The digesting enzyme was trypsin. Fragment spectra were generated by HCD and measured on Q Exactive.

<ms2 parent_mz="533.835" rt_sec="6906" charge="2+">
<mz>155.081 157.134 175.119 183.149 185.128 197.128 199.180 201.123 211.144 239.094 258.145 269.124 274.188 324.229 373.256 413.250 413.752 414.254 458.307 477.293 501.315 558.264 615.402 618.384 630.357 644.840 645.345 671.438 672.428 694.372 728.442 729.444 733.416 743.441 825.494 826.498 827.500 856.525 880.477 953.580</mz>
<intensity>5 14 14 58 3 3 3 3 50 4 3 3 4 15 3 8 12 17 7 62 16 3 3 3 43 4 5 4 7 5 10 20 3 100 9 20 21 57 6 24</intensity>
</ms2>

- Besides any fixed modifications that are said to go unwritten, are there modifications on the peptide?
  No.

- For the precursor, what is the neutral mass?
  1065.655 Da, calculated as (m/z − 1.00728) × 2.

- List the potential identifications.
  LPILEQVVR
Confidence in the match: firm

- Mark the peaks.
  175.12 [y1]; 183.15 [a2]; 211.14 [b2]; 274.19 [y2]; 324.23 [b3]; 373.26 [y3]; 477.29 [y8^2]; 501.32 [y4]; 630.36 [y5]; 743.44 [y6]; 856.53 [y7]; 953.58 [y8]